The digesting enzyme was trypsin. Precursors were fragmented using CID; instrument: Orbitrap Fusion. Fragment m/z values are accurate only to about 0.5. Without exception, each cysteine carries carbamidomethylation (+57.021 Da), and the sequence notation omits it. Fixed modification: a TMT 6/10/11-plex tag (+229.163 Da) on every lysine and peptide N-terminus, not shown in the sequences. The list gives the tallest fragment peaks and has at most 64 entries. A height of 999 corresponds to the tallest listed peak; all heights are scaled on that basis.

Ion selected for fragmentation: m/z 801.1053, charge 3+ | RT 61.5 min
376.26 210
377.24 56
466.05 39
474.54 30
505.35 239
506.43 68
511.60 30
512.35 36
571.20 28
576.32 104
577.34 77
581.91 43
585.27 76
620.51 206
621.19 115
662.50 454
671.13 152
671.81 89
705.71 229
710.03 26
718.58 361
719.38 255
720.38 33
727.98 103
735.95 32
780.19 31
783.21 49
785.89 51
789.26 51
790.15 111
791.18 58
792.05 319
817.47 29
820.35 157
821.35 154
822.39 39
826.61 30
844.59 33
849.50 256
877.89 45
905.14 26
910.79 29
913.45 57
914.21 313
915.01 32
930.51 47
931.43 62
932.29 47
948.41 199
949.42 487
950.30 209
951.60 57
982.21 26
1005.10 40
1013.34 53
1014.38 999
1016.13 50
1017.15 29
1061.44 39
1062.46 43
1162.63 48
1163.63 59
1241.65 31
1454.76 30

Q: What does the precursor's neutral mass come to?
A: M = (m/z − 1.00728) × 3 = 2400.294 Da.

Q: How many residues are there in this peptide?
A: Peptide length = 17 residues.

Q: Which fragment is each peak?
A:
y(1): 376.26
y(1) isotope: 377.24
y(2): 505.35
y(2) isotope: 506.43
y(3): 576.32
y(8)^2+: 581.91
b(9)^2+: 620.51
b(10)^2+: 671.13
b(11)-H2O^2+: 718.58
y(5): 820.35
b(14)^2+: 913.45
y(6)-H2O: 930.51
y(6)-NH3: 931.43
y(6)-NH3 isotope: 932.29
y(6): 948.41
b(15)^2+: 949.42
y(7): 1061.44
y(8): 1162.63

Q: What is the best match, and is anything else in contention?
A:
1) LGHILEEFATLQDEAEK - 99%

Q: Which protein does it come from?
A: N-alpha-acetyltransferase 35, NatC auxiliary subunit (NAA35, Q5VZE5), residues 450 to 466.

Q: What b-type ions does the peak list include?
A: b9, b10, b14 and b15.